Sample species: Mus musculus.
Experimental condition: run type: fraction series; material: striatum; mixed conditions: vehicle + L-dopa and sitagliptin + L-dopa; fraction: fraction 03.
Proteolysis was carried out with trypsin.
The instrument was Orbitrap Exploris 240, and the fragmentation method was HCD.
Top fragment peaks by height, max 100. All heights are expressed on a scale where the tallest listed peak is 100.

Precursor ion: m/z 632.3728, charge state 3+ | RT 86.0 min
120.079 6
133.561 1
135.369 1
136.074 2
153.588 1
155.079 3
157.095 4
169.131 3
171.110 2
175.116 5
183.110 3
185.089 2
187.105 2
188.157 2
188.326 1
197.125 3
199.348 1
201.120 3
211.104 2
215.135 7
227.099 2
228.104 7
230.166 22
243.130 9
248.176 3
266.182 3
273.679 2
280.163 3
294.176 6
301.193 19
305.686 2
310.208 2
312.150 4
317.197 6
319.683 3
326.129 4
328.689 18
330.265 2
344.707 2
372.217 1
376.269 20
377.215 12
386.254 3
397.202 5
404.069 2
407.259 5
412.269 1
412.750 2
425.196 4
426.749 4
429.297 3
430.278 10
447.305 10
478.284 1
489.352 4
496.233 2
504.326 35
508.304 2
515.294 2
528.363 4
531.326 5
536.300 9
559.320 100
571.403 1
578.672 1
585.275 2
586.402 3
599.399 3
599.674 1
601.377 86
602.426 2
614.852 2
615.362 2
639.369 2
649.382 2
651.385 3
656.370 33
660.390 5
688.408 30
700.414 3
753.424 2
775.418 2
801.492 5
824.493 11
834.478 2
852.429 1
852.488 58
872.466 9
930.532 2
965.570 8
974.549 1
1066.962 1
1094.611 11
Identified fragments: 376.269 y1 +K[TMT6plex], 447.305 y2 +A, 504.326 y3 +G, 601.377 y4 +P, 301.193 y4²⁺, 688.408 y5 +S, 344.707 y5²⁺, 801.492 y6 +L, 930.532 y7 +E, 317.197 b1 +[TMT6plex]-S, 430.278 b2 +L, 559.320 b3 +E, 656.370 b4 +P, 753.424 b5 +P, 852.488 b6 +V, 965.570 b7 +L, 1094.611 b8 +E, 429.297 y2-H2O, 412.269 b2-H2O, 834.478 b6-H2O, 531.326 a3, 824.493 a6, 155.079 internal PG, 157.095 internal SP-CO, 169.131 internal PV-CO, 183.110 internal LS-H2O, 185.089 internal SP, 197.125 internal PV, 201.120 internal LS, 215.135 internal LE-CO, 227.099 internal EP, 243.130 internal LE, 294.176 internal PPV, 310.208 internal PVL, 407.259 internal PPVL, 536.300 internal PPVLE, 649.382 internal PPVLEL, 230.166 tag ion
ID: [TMT6plex]-SLEPPVLELSPGAK[TMT6plex]
Posterior probability: 0.99
Formula: C81[13C]8H149N17[15N]2O25 | Calculated monoisotopic mass: 1894.1181 Da | Precursor error: -11.4 ppm | Bond coverage: 13 of 13 | Source protein: Lysine-specific demethylase 5A (Kdm5a, Q3UXZ9) | Residues: 1429-1442 | Precursor neutral mass: 1894.097 Da | Order not fixed by the main ion series: none